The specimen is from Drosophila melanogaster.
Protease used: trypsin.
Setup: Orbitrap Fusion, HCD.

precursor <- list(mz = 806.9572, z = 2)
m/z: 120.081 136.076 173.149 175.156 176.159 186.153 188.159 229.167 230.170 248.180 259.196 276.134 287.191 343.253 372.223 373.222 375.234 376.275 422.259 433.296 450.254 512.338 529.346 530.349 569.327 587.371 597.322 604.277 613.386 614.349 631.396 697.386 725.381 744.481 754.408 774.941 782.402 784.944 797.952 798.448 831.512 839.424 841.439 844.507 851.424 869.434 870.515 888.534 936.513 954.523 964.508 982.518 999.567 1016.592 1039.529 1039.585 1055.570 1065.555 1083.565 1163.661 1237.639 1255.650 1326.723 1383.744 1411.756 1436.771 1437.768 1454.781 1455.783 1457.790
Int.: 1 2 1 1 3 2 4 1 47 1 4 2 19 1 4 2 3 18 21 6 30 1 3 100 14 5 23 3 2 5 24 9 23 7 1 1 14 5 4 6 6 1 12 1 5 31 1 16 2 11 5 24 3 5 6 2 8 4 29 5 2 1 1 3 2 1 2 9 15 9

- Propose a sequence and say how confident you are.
  1) [TMT6plex]-GYFQGSLTPGK[TMT6plex] - 99%

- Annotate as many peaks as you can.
  m/z 530.349: y3
m/z 230.170: tag ion
m/z 869.434: b6
m/z 450.254: b2
m/z 1083.565: b8
m/z 982.518: b7
m/z 631.396: y4
m/z 597.322: b3
m/z 725.381: b4
m/z 422.259: a2
m/z 287.191: b1
m/z 376.275: y1
m/z 888.534: y7
m/z 569.327: a3
m/z 782.402: b5
m/z 841.439: a6
m/z 954.523: a7
m/z 697.386: a4
m/z 1055.570: a8
m/z 744.481: y5
m/z 831.512: y6
m/z 798.448: parent-NH3^2
m/z 433.296: y2
m/z 1016.592: y8
m/z 1163.661: y9
m/z 851.424: b6-H2O
m/z 964.508: b7-H2O
m/z 259.196: a1
m/z 1065.555: b8-H2O
m/z 797.952: parent-H2O^2
m/z 999.567: y8-NH3
m/z 1237.639: b10
m/z 276.134: int. FQ
m/z 613.386: y4-H2O
m/z 136.076: imm. Y
m/z 512.338: y3-H2O
m/z 870.515: y7-H2O
m/z 1326.723: y10
m/z 120.081: imm. F
m/z 754.408: a5

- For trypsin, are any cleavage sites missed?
  There are none.

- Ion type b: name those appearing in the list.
  b1, b2, b3, b4, b5, b6, b7, b8 and b10.

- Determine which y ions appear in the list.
  y1, y2, y3, y4, y5, y6, y7, y8, y9 and y10.

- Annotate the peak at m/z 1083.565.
  It is b8 at m/z 1083.565: the first 8 residues (GYFQGSLT), charge 1+.